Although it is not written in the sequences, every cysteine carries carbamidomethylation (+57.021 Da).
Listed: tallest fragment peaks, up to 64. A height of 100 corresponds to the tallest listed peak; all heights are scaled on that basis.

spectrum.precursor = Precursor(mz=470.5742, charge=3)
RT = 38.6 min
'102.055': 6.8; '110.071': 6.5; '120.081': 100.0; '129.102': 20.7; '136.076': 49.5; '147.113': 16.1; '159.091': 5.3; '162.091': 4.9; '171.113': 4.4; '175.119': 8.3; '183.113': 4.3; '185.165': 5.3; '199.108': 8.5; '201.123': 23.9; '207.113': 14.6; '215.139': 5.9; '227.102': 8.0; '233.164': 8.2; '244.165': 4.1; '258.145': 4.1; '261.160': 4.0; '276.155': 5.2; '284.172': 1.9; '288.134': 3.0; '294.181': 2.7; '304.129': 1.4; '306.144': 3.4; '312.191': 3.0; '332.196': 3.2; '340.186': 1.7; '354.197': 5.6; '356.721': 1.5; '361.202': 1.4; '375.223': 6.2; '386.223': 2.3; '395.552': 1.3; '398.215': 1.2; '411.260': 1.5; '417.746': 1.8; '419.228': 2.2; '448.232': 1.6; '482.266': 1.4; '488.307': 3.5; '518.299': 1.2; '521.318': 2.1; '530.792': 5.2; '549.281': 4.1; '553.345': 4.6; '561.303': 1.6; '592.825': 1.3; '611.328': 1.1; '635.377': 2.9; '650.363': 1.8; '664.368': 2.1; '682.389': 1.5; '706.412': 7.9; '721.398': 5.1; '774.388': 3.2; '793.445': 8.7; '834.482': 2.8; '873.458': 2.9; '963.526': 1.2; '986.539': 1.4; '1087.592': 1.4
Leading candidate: EGYPEIAEAFKR
Posterior probability: 99%
Other contenders: none
PTMs: none; Chemical formula: C64H96N16O20; Calculated monoisotopic mass: 1408.6987 Da; Mass error: +1.5 ppm; Share of listed intensity explained: 50%; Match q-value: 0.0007; Measured neutral mass: 1408.701 Da; Order not shown by the fragments: E1-Y3, A9-K11
Matched peaks: {"y1": 175.12, "y4": 521.32, "y4++": 261.16, "y5": 650.36, "y6": 721.40, "y6++": 361.20, "y7": 834.48, "y7++": 417.75, "y8": 963.53, "y8++": 482.27, "y9++": 530.79, "y9+++": 354.20, "a1": 102.06, "int PE-CO": 199.11, "int PE": 227.10, "int PEI": 340.19, "imm. F": 120.08, "imm. Y": 136.08}

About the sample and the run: The protease here was trypsin. Which instrument? Q Exactive HF.